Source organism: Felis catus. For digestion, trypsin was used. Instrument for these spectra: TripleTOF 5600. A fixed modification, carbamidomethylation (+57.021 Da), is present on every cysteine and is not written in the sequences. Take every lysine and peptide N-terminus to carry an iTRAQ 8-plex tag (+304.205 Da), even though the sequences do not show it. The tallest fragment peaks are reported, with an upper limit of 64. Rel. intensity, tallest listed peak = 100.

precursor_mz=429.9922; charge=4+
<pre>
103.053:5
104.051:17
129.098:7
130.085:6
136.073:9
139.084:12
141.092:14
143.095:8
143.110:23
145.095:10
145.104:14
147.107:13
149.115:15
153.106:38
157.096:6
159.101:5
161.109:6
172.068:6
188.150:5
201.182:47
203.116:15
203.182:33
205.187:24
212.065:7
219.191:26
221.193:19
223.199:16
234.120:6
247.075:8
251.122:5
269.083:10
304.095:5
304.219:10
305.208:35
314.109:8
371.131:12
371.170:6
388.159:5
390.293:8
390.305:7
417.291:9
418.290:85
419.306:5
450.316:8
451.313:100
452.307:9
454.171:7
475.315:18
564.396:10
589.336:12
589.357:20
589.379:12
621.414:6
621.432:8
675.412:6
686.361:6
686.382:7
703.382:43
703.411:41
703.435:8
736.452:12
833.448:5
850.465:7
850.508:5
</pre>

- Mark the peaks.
  m/z 104.051: Imm-M
m/z 304.095: internal MDG
m/z 305.208: whole tag
m/z 390.305: a1
m/z 418.290: b1
m/z 451.313: y1
m/z 475.315: b2
m/z 564.396: y2
m/z 589.357: b3
m/z 621.432: y3
m/z 686.382: b4-NH3
m/z 703.411: b4
m/z 736.452: y4
m/z 833.448: b5-NH3
m/z 850.465: b5

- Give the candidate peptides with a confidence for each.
  * IGNNFMDGLK (prob. 0.99)

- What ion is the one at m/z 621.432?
  The ion observed at m/z 621.432 is y3. It represents the last 3 residues (GLK), charge 1+.